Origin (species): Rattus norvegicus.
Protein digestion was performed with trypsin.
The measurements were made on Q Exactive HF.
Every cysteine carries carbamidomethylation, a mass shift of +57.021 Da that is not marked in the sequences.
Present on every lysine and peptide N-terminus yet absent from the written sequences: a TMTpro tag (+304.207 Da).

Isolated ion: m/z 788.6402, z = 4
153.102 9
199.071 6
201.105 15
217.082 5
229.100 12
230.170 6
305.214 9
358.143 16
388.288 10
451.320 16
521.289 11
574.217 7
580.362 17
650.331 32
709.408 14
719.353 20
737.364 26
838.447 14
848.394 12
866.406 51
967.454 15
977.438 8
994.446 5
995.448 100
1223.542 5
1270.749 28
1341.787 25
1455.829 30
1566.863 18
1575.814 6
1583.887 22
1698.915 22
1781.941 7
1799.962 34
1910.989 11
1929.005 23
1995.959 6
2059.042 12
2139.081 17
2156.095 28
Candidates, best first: {"SEESEEPMETDQNAKEEEK": "99%"}
Calculated mass: 3150.5332 Da
Precursor error: -0.5 ppm
Intensity explained: 89%
Protein match: Heat shock 70 kDa protein 4 (Hspa4, O88600)
Location: 503-521
Organism: Rattus norvegicus
Precursor neutral mass: 3150.532 Da
Labelled peaks:
199.071	int ES-H2O
201.105	int PM-CO
217.082	int ES
229.100	int PM
305.214	intact tag
358.143	int EPM
451.320	y1
521.289	b2
574.217	int PMETD
580.362	y2
650.331	b3
709.408	y3
719.353	b4-H2O
737.364	b4
838.447	y4
848.394	b5-H2O
866.406	b5
967.454	a6
977.438	b6-H2O
995.448	b6
1223.542	b8
1270.749	y5
1341.787	y6
1455.829	y7
1566.863	y8-NH3
1583.887	y8
1698.915	y9
1781.941	y10-H2O
1799.962	y10
1910.989	y11-H2O
1929.005	y11
2139.081	y13-H2O